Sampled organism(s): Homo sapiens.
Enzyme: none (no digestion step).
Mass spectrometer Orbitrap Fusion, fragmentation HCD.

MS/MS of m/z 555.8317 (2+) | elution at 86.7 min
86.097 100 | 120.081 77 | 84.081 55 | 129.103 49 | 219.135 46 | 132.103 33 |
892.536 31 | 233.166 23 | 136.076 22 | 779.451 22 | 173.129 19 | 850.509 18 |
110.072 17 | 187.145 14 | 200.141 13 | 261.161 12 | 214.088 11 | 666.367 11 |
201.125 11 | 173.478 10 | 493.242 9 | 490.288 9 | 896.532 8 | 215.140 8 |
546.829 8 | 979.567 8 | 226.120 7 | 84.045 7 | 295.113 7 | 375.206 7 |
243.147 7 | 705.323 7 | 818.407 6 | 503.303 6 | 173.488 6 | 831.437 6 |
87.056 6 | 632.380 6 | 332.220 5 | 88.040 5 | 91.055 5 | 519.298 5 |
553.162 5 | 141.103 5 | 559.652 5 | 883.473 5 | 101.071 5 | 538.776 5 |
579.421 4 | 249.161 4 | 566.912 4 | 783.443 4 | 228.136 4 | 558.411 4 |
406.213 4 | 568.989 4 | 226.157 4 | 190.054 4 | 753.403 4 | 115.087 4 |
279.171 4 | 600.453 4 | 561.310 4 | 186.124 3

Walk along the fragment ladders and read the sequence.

The neutral mass of the precursor (m/z 555.8317, 2+) is 1109.649 Da.

y-ion series, C-terminus onward, starting at 19.018 (water plus a proton):
y1 132.103: +113.085 = L/I
y2 219.135: +87.032 = S
y3 332.220: +113.085 = L/I
y? 850.509: +518.289 = residues left unassigned
Remaining mass between the last y ion and MH+: 260.15 = a gap that could be F + L/I

Here is the b series, read from the N-terminus and starting from a proton (1.007):
b2 261.161: +260.154 = a gap that could be F + L/I
b3 375.206: +114.045 = N
b4 503.303: +128.097 = K
b5 666.367: +163.064 = Y
b6 779.451: +113.084 = L/I
b7 892.536: +113.085 = L/I
b8 979.567: +87.031 = S
Subtract the last b ion from the whole peptide (MH+, less water): 113.08 = L/I

Putting the steps together: [260.154 Da]NKYLLSL. This is not a full sequence. L stands for leucine or isoleucine, which have the same mass.

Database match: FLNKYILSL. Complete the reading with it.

Gap 260.154 -> FL (260.152)
Peptide mass: 1109.648 Da (calculated).

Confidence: 0.99
Fragment matches: 132.103 y1; 219.135 y2; 332.220 y3; 850.509 y7; 261.161 b2; 375.206 b3; 503.303 b4; 666.367 b5; 779.451 b6; 892.536 b7; 979.567 b8; 490.288 b8++; 201.125 y2-H2O; 233.166 a2; 546.829 prec-H2O++; 200.141 LN-CO internal; 228.136 LN internal; 243.147 NK internal; 406.213 NKY internal; 519.298 LNKY internal; 84.081 imm K-NH3; 86.097 imm L/I; 87.056 imm N; 120.081 imm F; 136.076 imm Y